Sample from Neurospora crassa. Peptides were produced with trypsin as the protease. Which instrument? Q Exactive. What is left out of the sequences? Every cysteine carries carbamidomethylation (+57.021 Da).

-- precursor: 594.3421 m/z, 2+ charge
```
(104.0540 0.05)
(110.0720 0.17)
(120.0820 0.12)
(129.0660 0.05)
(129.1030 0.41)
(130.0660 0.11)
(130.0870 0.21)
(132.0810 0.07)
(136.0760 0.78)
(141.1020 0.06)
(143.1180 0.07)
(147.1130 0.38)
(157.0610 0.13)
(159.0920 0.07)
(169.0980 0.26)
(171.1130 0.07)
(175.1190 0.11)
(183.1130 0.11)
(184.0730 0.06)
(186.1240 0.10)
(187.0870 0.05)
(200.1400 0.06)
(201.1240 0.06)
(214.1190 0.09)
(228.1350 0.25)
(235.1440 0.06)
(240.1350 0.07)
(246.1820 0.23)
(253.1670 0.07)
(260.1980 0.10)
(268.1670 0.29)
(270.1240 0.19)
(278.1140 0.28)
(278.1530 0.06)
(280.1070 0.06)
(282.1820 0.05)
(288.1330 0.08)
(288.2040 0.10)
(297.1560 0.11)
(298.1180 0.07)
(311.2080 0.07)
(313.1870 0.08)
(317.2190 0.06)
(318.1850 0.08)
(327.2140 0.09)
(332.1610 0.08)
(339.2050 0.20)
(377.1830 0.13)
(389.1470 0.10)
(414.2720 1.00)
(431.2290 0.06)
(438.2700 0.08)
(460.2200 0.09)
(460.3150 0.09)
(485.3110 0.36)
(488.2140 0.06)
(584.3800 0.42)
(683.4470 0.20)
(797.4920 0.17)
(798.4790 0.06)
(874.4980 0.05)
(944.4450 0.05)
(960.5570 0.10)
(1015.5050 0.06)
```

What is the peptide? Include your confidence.
AGVYNVVAPAVK (high, 99%)

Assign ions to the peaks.
129.07 [b2], 129.10 [y1-H2O], 130.09 [y1-NH3], 136.08 [immonium Y], 141.10 [int AP-CO], 143.12 [int VA-CO], 147.11 [y1], 169.10 [int AP], 171.11 [int VA], 186.12 [int NV-CO], 200.14 [a3], 214.12 [int NV], 228.14 [b3], 240.14 [int APA], 246.18 [y2], 268.17 [int VAP], 278.11 [int YN], 313.19 [int NVV], 317.22 [y3], 339.21 [int VAPA], 377.18 [int VYN], 414.27 [y4], 485.31 [y5], 488.21 [b5-NH3], 584.38 [y6], 683.45 [y7], 797.49 [y8], 960.56 [y9]